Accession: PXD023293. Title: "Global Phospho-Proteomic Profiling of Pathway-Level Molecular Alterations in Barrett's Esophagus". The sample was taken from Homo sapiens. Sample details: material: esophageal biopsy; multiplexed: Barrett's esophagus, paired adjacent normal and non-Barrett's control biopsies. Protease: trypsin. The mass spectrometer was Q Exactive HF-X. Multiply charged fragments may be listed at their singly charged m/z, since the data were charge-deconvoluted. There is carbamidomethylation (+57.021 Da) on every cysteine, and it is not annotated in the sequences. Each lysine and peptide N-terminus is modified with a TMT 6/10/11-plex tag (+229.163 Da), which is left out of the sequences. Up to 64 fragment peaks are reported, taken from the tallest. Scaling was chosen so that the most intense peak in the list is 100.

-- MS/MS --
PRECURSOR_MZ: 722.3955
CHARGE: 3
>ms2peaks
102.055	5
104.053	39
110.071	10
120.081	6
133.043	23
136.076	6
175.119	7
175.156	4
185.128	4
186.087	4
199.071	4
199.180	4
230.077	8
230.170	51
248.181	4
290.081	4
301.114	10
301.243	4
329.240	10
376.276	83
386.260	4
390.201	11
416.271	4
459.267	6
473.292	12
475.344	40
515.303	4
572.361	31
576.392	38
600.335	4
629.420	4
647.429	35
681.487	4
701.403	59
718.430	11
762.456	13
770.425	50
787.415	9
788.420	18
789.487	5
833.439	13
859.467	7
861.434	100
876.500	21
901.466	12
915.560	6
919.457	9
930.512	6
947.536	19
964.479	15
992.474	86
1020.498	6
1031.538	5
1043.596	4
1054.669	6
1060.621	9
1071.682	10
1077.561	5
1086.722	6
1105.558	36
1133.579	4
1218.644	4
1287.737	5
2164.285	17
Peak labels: 102.055 = immonium E, 104.053 = immonium M, 133.043 = immonium C(cam), 185.128 = int. IA, 186.087 = int. AN, 230.077 = int. ND, 230.170 = intact tag, 290.081 = int. EC, 301.114 = int. AND, 301.243 = a1, 329.240 = b1, 376.276 = y1, 416.271 = b2, 473.292 = b3, 475.344 = y2, 572.361 = b4, 576.392 = y3, 629.420 = y4-H2O, 647.429 = y4, 701.403 = b5, 762.456 = y5, 833.439 = a6, 859.467 = y6-NH3, 861.434 = b6, 876.500 = y6, 930.512 = y7-NH3, 947.536 = y7, 964.479 = a7, 992.474 = b7, 1043.596 = y8-NH3, 1060.621 = y8, 1077.561 = a8, 1105.558 = b8, 1218.644 = b9
First choice: VSGVECMIIANDATVK [confident]
Modifications: only the fixed ones | Precursor mass error: +0.4 ppm | Explained intensity: 76% | Backbone bonds with an ion: 15 of 15 | From protein: Methylcrotonoyl-CoA carboxylase beta chain, mitochondrial (MCCC2, Q9HCC0) | Position in protein: 126-141 | Protein's organism: Homo sapiens | Order not fixed by the main ion series: none